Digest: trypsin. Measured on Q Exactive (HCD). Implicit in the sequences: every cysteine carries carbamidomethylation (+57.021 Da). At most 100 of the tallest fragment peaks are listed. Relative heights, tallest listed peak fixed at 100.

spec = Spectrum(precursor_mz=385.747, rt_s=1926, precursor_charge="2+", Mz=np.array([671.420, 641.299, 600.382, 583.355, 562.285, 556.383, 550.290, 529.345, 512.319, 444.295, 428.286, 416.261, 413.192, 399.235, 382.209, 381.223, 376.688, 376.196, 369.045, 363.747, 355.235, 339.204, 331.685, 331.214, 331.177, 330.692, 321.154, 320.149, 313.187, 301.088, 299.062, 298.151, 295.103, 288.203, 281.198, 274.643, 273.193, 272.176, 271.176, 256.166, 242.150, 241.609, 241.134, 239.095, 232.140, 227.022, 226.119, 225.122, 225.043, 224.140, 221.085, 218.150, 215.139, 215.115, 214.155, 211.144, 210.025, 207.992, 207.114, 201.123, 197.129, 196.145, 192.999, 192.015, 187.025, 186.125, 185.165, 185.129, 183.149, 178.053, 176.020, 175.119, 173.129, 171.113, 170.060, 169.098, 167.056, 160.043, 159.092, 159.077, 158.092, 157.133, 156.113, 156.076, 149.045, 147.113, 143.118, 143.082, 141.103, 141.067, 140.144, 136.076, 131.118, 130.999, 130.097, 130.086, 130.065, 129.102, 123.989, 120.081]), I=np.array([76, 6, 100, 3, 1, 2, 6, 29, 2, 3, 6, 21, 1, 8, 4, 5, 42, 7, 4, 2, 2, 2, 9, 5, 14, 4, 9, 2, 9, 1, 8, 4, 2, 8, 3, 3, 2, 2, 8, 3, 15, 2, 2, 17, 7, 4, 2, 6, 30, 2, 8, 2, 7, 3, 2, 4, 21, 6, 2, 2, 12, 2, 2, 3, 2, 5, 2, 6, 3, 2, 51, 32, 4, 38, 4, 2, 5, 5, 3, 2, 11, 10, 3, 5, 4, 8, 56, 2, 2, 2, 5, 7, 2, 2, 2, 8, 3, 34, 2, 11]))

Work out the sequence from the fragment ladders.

Neutral mass 769.479 Da (precursor m/z 385.747, 2+).

The y series goes from the C-terminus, and its starting value is water plus a proton (19.018):
y1 175.119: +156.101 = R
y2 288.203: +113.084 = L/I
y3 416.261: +128.058 = Q
y4 529.345: +113.084 = L/I
y5 600.382: +71.037 = A
y6 671.420: +71.038 = A
What is left from the last y ion to MH+: 99.07 = V

b ladder, starting at 1.007 for a proton, read from the N-terminus:
b2 171.113: +170.106 = tentatively A + V, or G + L/I, order unknown
b3 242.150: +71.037 = A
b4 355.235: +113.085 = L/I
What remains between the final b ion and the whole peptide (MH+, less water)? 397.24 = unidentified residues

VAALQLR is the matched peptide, and its calculated mass is 769.481 Da. Note that the steps do not separate L from I.

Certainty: secure, 99%
Identified fragments:
y_1 175.119
y_2 288.203
y_3 416.261
y_4 529.345
y_5 600.382
y_6 671.420
b_2 171.113
b_3 242.150
b_4 355.235
y_1-NH3 158.092
y_2-NH3 271.176
y_3-NH3 399.235
y_4-NH3 512.319
y_5-NH3 583.355
b_3-H2O 224.140
a_2 143.118
a_3 214.155
int(AA) 143.082
int(AL-CO) 157.133
int(AL) 185.129
int(AAL) 256.166
int(ALQ) 313.187